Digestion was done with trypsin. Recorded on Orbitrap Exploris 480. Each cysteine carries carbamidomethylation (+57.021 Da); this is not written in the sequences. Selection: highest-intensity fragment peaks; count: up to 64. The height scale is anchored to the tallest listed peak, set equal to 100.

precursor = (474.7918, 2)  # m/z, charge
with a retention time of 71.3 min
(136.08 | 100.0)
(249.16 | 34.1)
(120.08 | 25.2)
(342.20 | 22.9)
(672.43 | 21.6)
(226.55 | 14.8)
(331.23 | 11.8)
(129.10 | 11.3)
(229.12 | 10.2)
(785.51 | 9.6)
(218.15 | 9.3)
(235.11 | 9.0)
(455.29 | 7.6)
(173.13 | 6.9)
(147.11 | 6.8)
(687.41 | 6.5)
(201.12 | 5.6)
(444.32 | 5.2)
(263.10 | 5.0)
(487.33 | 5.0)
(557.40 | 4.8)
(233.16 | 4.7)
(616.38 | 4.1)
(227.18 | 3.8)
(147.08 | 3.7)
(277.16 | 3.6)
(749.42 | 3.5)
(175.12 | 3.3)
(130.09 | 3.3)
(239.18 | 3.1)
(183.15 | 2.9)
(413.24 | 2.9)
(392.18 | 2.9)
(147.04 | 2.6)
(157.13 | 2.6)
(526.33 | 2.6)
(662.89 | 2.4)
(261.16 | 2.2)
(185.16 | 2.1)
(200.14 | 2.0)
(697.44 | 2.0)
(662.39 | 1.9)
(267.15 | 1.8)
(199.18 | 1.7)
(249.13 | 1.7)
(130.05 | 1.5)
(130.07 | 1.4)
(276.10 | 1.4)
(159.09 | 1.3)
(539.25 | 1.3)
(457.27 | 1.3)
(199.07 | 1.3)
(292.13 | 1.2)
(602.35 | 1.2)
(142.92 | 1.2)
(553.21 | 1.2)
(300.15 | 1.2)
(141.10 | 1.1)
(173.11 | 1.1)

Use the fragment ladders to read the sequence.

Precursor (2+) at m/z 474.7918: neutral mass 947.569 Da.

The y-ion series, read from the C-terminus, with a start of 19.018 (water plus a proton):
y1 147.11: +128.09 = K
y2 218.15: +71.04 = A
y3 331.23: +113.08 = L/I
y4 444.32: +113.09 = L/I
y5 557.40: +113.08 = L/I
y6 672.43: +115.03 = D
y7 785.51: +113.08 = L/I
The last y ion falls 163.07 short of MH+, which corresponds to Y

The b series goes from the N-terminus, and its starting value is a proton (1.007):
b2 277.16: +276.15 = tentatively L/I + Y, order unknown
b3 392.18: +115.02 = D

The matched sequence, YLDIILAK, has a theoretical mass of 947.569 Da. The mass differences alone cannot distinguish L from I.

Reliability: 99%
Peaks accounted for:
129.10 → y_1-H2O
130.09 → y_1-NH3
136.08 → Y immonium
147.11 → y_1
199.18 → internal II-CO
200.14 → y_2-H2O
201.12 → y_2-NH3
218.15 → y_2
227.18 → internal II
229.12 → internal LD
249.16 → a_2
277.16 → b_2
331.23 → y_3
342.20 → internal LDI
392.18 → b_3
444.32 → y_4
455.29 → internal LDII
557.40 → y_5
672.43 → y_6
785.51 → y_7